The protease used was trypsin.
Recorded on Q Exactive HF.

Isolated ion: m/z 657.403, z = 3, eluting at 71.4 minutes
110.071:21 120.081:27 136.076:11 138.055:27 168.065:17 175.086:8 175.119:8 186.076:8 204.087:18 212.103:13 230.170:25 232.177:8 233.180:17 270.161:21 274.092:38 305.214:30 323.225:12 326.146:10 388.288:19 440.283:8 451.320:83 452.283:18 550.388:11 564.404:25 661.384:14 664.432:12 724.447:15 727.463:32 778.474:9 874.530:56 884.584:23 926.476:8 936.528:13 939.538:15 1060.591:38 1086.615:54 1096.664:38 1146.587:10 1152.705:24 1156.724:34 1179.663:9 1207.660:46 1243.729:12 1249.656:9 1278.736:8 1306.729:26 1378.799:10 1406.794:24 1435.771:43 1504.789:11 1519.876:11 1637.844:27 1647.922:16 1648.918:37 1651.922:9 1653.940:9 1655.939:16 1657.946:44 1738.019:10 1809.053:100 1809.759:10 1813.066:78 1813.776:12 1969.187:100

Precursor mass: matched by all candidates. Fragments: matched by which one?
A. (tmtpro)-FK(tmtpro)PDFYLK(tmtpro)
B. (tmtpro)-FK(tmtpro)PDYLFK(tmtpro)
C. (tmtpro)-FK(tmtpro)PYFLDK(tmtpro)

Which one? A, (tmtpro)-FK(tmtpro)PDFYLK(tmtpro). Tally of matched b and y ions: 11 for A, 7 for B and 5 for C.

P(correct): 99%
Identified fragments: 451.320 y1 | 874.530 y4 | 1086.615 y6 | 1096.664 b4 | 727.463 y3 | 305.214 intact tag | 120.081 immonium F | 564.404 y2 | 1406.794 b6 | 884.584 b2 | 452.283 b1 | 1243.729 b5 | 136.076 immonium Y | 1519.876 b7 | 1378.799 a6